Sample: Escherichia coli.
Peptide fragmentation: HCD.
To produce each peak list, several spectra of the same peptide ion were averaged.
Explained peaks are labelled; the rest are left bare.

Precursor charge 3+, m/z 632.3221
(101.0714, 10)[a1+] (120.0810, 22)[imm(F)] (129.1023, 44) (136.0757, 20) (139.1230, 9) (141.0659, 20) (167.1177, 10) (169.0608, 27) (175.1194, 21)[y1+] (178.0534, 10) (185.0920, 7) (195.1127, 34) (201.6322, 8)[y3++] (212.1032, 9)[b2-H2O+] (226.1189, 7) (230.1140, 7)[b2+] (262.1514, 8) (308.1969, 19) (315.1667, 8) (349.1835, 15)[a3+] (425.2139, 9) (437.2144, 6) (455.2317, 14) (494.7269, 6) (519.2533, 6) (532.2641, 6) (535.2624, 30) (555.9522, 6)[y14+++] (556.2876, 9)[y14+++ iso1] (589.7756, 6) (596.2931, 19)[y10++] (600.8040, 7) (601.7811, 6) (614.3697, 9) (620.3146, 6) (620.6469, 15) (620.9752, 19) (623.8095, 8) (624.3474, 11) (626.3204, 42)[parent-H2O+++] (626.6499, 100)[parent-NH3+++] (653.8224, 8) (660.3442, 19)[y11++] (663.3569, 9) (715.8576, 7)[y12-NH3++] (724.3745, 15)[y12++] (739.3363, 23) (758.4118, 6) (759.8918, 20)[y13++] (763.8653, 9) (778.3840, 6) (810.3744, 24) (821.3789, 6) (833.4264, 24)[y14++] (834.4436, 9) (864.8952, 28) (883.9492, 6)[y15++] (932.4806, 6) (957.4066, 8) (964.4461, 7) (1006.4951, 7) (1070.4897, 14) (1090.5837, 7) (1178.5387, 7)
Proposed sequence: QTFAQKAQAFEQDRAR (99%)
Modifications: none
Calculated monoisotopic mass: 1893.9446 Da
Bond coverage: 8 of 15
Protein: Chaperone protein Skp (skp, P0AEU7)
Protein positions: 92-107
Residues the ladder does not order: A7-D13, R14-A15